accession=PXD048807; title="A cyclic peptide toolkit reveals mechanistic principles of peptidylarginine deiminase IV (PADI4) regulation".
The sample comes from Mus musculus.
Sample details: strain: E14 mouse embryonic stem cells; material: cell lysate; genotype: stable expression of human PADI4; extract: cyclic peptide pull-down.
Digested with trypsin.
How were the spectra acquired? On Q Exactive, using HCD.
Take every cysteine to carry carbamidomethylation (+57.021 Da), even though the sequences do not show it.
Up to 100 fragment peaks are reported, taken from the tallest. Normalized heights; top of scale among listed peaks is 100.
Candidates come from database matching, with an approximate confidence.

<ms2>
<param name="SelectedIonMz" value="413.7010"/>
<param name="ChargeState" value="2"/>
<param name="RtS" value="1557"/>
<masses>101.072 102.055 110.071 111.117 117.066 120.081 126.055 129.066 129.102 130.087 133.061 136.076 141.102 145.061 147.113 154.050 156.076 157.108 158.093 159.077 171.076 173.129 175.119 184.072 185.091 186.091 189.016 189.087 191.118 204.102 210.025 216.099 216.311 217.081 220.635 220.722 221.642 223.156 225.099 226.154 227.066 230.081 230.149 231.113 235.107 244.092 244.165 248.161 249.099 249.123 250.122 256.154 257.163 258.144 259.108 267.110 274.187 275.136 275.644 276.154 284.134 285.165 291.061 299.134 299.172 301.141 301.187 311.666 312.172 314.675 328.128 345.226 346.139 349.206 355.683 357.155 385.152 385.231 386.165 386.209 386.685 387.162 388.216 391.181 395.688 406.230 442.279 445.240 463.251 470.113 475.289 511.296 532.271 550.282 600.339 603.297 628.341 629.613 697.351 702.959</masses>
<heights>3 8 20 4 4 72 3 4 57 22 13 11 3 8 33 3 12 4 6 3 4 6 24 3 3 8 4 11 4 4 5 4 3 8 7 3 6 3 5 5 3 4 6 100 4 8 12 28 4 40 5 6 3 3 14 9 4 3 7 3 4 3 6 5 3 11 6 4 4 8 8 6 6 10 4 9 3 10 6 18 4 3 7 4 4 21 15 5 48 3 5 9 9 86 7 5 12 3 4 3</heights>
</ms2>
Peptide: EFSGGTTK
Posterior probability: 0.99
Mass error: +0.7 ppm; Explained intensity: 46%; Bond coverage: 7 of 7; Protein match: Histone-lysine N-methyltransferase, H3 lysine-36 specific (Nsd1, O88491); Organism: Mus musculus; Neutral mass: 825.387 Da; Order not fixed by the main ion series: none
Annotated peaks:
550.28  y6
120.08  immonium F
129.10  y1-H2O
463.25  y5
249.12  a2
147.11  y1
248.16  y2
130.09  y1-NH3
406.23  y4
259.11  b2-H2O
349.21  y3
532.27  y6-H2O
102.06  a1
275.64  y6 2+
388.22  y4-H2O
346.14  b3-H2O
230.15  y2-H2O
445.24  y5-H2O
216.10  int GGT
697.35  y7